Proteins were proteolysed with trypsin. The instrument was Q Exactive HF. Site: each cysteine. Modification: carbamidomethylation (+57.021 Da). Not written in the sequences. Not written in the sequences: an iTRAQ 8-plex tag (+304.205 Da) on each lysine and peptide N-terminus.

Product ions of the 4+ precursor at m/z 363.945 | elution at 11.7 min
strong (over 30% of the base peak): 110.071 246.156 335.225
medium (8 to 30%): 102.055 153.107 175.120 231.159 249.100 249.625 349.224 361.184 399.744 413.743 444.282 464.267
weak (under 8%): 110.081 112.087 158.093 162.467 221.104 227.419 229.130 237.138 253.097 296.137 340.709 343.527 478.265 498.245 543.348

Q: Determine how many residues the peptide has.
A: Its length is 9 residues.

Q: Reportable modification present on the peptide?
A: No, none to report.

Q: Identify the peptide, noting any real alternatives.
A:
* RVHEEHDAR | 0.99

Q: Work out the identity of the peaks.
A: y1 +R = 175.120; y2 +A = 246.156; y3 +D = 361.184; y4 +H = 498.245; y4++ = 249.625; b1++ +R = 231.159; b3++ +VH = 349.224; b4++ +E = 413.743; b5++ +E = 478.265; y1-NH3 = 158.093; y2-NH3 = 229.130; b2-NH3 = 543.348; b3-NH3++ = 340.709; imm E = 102.055; imm H = 110.071; imm R-NH3 = 112.087

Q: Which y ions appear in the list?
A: y1, y2, y3 and y4.